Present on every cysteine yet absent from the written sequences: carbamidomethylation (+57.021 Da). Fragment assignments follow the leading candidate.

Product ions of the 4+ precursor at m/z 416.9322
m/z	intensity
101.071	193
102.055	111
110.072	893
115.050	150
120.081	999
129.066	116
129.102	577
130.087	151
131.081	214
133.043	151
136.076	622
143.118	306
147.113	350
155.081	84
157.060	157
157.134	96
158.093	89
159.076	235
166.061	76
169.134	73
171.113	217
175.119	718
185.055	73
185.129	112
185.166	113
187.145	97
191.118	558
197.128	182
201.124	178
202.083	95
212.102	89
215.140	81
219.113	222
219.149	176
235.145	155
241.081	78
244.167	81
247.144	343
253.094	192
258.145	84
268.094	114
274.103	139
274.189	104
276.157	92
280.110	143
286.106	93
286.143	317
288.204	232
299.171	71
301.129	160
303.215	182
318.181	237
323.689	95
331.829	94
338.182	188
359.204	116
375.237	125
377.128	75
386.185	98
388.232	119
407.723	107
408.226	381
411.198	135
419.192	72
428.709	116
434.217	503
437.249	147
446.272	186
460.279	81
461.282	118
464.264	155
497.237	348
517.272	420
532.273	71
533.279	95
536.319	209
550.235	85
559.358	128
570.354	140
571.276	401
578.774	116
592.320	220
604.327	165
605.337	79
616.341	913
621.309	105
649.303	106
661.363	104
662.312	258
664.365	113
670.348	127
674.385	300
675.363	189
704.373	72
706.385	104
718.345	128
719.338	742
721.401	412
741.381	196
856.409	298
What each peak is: 175.12 y1+ +R; 274.19 y2+ +V; 434.22 y3+ +C; 571.28 y4+ +H; 286.14 y4++; 670.35 y5+ +V; 741.38 y6+ +A; 856.41 y7+ +D; 428.71 y7++; 497.24 y8++ +H; 331.83 y8+++; 578.77 y9++ +Y; 386.19 y9+++; 202.08 b2+ +SN; 158.09 y1-NH3+; 185.06 b2-NH3+; 110.07 imm(H); 120.08 imm(F); 133.04 imm(C(cam)); 136.08 imm(Y)
Proposed peptides:
  SNCFYHDAVHCVR [99%]
Monoisotopic mass: 1663.6984 Da | Precursor error: +0.8 ppm | Intensity explained: 30% | Cleavages seen: 10 of 12 | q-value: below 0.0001 | Protein match: AMOP domain-containing protein (DPMN_104665, A0A9D4HA66) | Residues: 531-543 | Residues whose order the peaks leave open: S1-N2, C3-F4

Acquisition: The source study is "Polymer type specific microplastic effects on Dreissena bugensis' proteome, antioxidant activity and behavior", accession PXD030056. This sample is of Dreissena rostriformis bugensis origin. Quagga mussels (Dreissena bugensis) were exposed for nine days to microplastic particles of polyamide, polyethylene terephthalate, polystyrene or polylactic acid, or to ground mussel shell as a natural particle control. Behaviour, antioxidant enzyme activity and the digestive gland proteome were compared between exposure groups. The sample: material: digestive gland. The peptides result from digestion with trypsin. The peptides were measured on Q Exactive HF-X.